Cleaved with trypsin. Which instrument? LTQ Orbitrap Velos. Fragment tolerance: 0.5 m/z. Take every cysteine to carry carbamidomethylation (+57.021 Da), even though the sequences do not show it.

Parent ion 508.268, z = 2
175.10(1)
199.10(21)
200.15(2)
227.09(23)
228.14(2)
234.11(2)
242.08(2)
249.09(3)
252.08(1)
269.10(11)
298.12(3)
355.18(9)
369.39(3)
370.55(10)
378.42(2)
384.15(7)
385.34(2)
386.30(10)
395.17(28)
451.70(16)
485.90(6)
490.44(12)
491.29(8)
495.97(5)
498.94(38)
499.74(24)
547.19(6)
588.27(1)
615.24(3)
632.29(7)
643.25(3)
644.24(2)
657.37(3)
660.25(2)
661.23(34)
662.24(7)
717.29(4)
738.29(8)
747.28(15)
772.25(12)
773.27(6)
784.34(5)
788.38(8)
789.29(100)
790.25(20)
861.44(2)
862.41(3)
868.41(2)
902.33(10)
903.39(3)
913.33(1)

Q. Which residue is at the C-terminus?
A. K, that is, lysine.

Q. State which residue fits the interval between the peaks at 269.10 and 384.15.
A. Peak-to-peak difference 115.05; matches aspartate (D), residue mass 115.03.

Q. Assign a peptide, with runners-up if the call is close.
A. ILQNYDNK[Label:13C(6)15N(2)]
Chance of being right: 99%

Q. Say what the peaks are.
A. [(199.10, "a2"), (227.09, "b2"), (252.08, "y2-NH3"), (269.10, "y2"), (355.18, "b3"), (384.15, "y3"), (385.34, "y3 M+1"), (386.30, "y6-H2O^2"), (395.17, "y6^2"), (451.70, "y7^2"), (498.94, "precursor-H2O^2"), (547.19, "y4"), (615.24, "b5-NH3"), (632.29, "b5"), (643.25, "y5-H2O"), (661.23, "y5"), (662.24, "y5 M+1"), (747.28, "b6"), (772.25, "y6-NH3"), (773.27, "y6-NH3 M+1"), (789.29, "y6"), (790.25, "y6 M+1"), (861.44, "b7"), (902.33, "y7"), (903.39, "y7 M+1")]

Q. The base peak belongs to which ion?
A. m/z 789.29 is labelled y6, which refers to the last 6 residues (QNYDNK), charge 1+.

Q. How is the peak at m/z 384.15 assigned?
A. mz=384.15; ion=y3; description=the last 3 residues (DNK), charge 1+